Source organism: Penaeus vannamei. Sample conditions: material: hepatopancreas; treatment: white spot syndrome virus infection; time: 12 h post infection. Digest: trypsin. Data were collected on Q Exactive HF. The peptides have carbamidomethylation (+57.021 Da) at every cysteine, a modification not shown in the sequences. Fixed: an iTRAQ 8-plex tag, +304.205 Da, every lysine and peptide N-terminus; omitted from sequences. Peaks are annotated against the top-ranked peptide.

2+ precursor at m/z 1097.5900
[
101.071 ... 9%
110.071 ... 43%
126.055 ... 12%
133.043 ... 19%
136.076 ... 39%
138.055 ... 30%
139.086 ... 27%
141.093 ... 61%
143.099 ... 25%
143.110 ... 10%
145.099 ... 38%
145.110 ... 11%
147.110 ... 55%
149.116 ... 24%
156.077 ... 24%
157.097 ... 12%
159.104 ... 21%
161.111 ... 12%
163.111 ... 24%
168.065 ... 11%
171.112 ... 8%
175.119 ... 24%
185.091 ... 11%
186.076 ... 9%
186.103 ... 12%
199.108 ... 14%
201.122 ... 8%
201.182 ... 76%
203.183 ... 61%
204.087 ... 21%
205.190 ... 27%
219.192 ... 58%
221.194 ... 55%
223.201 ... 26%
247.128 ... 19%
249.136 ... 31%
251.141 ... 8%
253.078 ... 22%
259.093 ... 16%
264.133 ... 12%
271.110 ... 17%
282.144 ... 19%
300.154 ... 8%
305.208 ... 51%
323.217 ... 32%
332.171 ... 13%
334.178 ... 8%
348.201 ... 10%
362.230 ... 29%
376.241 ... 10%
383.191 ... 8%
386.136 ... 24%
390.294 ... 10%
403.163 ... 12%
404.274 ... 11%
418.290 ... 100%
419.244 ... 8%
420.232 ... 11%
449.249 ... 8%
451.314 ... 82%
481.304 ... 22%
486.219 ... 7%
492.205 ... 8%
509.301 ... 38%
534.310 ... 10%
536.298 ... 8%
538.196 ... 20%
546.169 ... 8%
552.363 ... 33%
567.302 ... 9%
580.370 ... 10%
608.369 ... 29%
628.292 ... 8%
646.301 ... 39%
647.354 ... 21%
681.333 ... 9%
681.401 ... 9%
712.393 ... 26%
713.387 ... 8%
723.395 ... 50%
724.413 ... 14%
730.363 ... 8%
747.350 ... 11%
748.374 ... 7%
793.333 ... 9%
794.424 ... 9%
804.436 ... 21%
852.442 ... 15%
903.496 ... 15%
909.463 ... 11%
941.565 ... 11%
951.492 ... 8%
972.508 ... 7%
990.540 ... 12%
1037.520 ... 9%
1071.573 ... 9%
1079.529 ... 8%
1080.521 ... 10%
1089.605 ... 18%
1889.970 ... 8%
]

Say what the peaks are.
451.31 y1; 552.36 y2; 681.40 y3; 362.23 b1; 509.30 b2; 608.37 b3; 723.40 b4; 852.44 b5; 951.49 b6; 481.30 a2; 580.37 a3

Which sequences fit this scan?
1. GFVN[+0.9840]EVNTFTVETK | high

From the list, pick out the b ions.
b1, b2, b3, b4, b5 and b6.

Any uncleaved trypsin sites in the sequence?
Missed cleavages: none.

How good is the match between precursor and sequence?
-5.7 ppm, based on a calculated m/z of 1097.5962.